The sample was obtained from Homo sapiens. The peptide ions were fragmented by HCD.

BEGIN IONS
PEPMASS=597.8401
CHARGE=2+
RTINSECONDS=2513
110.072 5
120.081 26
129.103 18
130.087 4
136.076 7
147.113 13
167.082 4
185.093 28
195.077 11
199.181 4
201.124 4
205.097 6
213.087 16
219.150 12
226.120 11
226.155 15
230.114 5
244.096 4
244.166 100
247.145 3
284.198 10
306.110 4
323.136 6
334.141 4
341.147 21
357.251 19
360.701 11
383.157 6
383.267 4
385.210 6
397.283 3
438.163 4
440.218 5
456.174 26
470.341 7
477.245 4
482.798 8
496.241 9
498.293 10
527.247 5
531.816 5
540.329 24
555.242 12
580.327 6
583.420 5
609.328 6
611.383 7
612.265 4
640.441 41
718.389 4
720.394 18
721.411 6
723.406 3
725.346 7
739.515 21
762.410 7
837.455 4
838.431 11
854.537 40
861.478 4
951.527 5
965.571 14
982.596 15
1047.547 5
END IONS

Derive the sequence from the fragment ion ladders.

Neutral precursor mass: 1193.666 Da, from m/z 597.8401 at charge 2+.

Stepping through the y ions from the C-terminus, beginning from water plus a proton (19.018):
y1 147.113: +128.095 = K
y2 244.166: +97.053 = P
y3 357.251: +113.085 = L/I
y5 583.420: +226.169 = tentatively L/I + L/I
y6 640.441: +57.021 = G
y7 739.515: +99.074 = V
y8 854.537: +115.022 = D
y9 982.596: +128.059 = Q
The gap from the last y ion to the whole peptide (MH+) is 212.08, which corresponds to a gap that could be D + P

b ladder (N-terminus first), start = proton (1.007):
b2 213.087: +212.080 = a gap that could be D + P
b3 341.147: +128.060 = Q
b4 456.174: +115.027 = D
b5 555.242: +99.068 = V
b6 612.265: +57.023 = G
b7 725.346: +113.081 = L/I
b8 838.431: +113.085 = L/I
Interval from the last b ion to the full peptide (MH+ less H2O): 338.23 = a gap that this step does not resolve

From these steps alone: (212.080 Da)QDVGLLLPK. Each L may be isoleucine.

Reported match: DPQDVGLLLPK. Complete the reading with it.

212.080 = DP (calculated 212.080)
Its calculated mass is 1193.666 Da, and the precursor gives 1193.666.

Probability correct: 0.99
Annotation: 129.103 [y(1)-H2O], 130.087 [y(1)-NH3], 147.113 [y(1)], 185.093 [a(2)], 195.077 [b(2)-H2O], 213.087 [b(2)], 226.120 [internal-PQ], 226.155 [y(2)-H2O], 244.096 [internal-QD], 244.166 [y(2)], 284.198 [internal-GLL], 323.136 [b(3)-H2O], 341.147 [b(3)], 357.251 [y(3)], 383.267 [internal-VGLL], 385.210 [internal-DVGL], 397.283 [internal-GLLL], 438.163 [b(4)-H2O], 440.218 [internal-PQDV], 456.174 [b(4)], 482.798 [y(9)-H2O^2], 527.247 [a(5)], 531.816 [y(10)-NH3^2], 540.329 [y(10)^2], 555.242 [b(5)], 583.420 [y(5)], 612.265 [b(6)], 640.441 [y(6)], 725.346 [b(7)], 739.515 [y(7)], 838.431 [b(8)], 854.537 [y(8)], 965.571 [y(9)-NH3], 982.596 [y(9)]